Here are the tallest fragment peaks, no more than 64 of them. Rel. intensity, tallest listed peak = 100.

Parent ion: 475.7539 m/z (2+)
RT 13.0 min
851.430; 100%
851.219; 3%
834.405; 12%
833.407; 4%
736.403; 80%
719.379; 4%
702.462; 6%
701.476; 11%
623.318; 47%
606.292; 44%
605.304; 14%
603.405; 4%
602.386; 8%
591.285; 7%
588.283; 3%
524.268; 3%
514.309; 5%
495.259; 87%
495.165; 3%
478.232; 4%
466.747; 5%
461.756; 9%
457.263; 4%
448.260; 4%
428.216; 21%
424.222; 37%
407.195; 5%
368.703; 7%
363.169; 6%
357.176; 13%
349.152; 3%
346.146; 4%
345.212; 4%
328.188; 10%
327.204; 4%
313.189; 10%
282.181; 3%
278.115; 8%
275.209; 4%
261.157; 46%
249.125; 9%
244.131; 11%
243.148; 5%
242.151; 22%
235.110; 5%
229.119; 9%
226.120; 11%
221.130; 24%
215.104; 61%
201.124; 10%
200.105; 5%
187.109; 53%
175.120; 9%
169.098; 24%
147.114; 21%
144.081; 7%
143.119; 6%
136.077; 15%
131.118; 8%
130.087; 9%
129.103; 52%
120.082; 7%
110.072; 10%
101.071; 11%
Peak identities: {"y1+ +K": 147.11, "y2+ +N": 261.16, "y3+ +Y": 424.22, "y4+ +A": 495.26, "y5+ +Q": 623.32, "y6+ +L": 736.40, "y6++": 368.70, "y7+ +D": 851.43, "b2+ +VD": 215.10, "b3+ +L": 328.19, "y1-H2O+": 129.10, "y1-NH3+": 130.09, "y2-H2O+": 243.15, "y2-NH3+": 244.13, "y3-NH3+": 407.20, "y4-NH3+": 478.23, "y5-NH3+": 606.29, "y6-NH3+": 719.38, "y7-NH3+": 834.41, "a2+": 187.11, "parent-H2O++": 466.75, "QA internal": 200.11, "DL-CO internal": 201.12, "DL internal": 229.12, "AY internal": 235.11, "LQ internal": 242.15, "YN internal": 278.12, "LQA internal": 313.19, "AYN internal": 349.15, "DLQ internal": 357.18, "QAY internal": 363.17, "DLQA internal": 428.22, "Q immonium": 101.07, "Y immonium": 136.08}
Proposed sequence: VDLQAYNK, 99%
Share of listed intensity explained: 79%
Backbone bonds with an ion: 7 of 7
Species: Acididesulfobacillus acetoxydans
Residues whose order the peaks leave open: none

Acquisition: Derived from Acididesulfobacillus acetoxydans. The peptides result from digestion with trypsin. Spectra were acquired by HCD fragmentation; the instrument was Orbitrap Exploris 480.